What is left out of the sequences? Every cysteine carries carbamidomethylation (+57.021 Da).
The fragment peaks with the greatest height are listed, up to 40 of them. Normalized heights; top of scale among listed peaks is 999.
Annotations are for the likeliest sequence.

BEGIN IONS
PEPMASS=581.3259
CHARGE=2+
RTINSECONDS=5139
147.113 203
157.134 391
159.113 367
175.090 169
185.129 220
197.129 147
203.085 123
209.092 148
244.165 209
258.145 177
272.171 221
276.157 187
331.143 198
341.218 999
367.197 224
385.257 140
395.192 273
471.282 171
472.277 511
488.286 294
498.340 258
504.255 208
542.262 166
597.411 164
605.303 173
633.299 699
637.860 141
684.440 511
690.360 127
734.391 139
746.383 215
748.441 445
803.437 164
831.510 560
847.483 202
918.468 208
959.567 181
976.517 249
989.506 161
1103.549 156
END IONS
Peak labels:
a2: 175.090
b2: 203.085
y2: 272.171
b3: 331.143
y3: 385.257
y8-H2O^2: 471.282
y4: 498.340
y5: 597.411
y6: 684.440
y7: 831.510
y8: 959.567
Top candidate: MAQFSVLLPR
Probability correct: 99%
Modifications: none
Bond coverage: 7 of 9
From protein: S-methyl-5'-thioadenosine phosphorylase (MTAP, Q3MHF7)
Observed mass: 1160.637 Da
Further peaks fit a co-eluting peptide: ARFEELNADLFRGTLDPVEK, 4+, precursor 580.80. Ions: y1 147.113, y2 276.157, y4 472.277, b4 504.255, b5 633.299, b6 746.383

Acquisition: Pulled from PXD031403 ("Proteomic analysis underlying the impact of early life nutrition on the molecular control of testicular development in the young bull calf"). In terms of species, the sample is from Bos taurus. Holstein bull calves were fed a high or moderate plane of nutrition for the first 12 weeks of life. Testes parenchyma proteomes were compared to see how early life nutrition affects testicular development. Sample details: material: testes parenchyma. enzyme=trypsin. Fragmentation: HCD; instrument: Q Exactive.